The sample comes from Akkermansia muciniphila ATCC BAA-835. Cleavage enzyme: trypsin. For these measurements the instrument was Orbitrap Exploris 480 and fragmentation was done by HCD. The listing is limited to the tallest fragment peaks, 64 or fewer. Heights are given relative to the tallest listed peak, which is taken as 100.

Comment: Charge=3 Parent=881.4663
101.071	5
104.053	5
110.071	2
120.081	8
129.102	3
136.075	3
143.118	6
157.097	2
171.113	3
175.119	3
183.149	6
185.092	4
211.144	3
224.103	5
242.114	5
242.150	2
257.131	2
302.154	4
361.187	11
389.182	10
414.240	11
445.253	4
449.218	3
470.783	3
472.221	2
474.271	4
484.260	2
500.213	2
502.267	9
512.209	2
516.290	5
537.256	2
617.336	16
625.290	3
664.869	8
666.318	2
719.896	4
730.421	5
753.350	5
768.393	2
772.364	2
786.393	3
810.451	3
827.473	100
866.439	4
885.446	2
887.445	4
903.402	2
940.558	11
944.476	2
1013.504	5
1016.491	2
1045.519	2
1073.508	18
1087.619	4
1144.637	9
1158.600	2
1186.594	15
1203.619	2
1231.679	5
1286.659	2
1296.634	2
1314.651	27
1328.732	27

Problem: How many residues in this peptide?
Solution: Its length is 25 residues.

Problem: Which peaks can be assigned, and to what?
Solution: y1 = 175.119 | y4 = 445.253 | y5 = 516.290 | y6 = 617.336 | y7 = 730.421 | y8 = 827.473 | y8++ = 414.240 | y9 = 940.558 | y9++ = 470.783 | y10 = 1087.619 | y11 = 1144.637 | y12 = 1231.679 | y13 = 1328.732 | y13++ = 664.869 | b2 = 171.113 | b3 = 302.154 | b4 = 449.218 | b7 = 786.393 | b8 = 887.445 | b10 = 1073.508 | b10++ = 537.256 | b11 = 1186.594 | b12 = 1314.651 | y8-NH3 = 810.451 | y14-H2O++ = 719.896 | b7-H2O = 768.393 | b12-H2O = 1296.634 | a2 = 143.118 | a10 = 1045.519 | a11 = 1158.600 | a12 = 1286.659 | int(PS-CO) = 157.097 | int(LP-CO) = 183.149 | int(PS) = 185.092 | int(LP) = 211.144 | int(PSG-H2O) = 224.103 | int(PSG) = 242.114 | int(IQ) = 242.150 | int(PSGF) = 389.182 | int(PSGFL) = 502.267 | immonium Q = 101.071 | immonium M = 104.053 | immonium H = 110.071 | immonium F = 120.081

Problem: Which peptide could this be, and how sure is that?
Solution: GIMFISHTGEIQPSGFLPITAGNVR - 0.99

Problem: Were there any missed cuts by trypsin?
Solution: No site was missed.

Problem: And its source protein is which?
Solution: Radical SAM domain protein (Amuc_0792, B2UQ91), residues 261 to 285.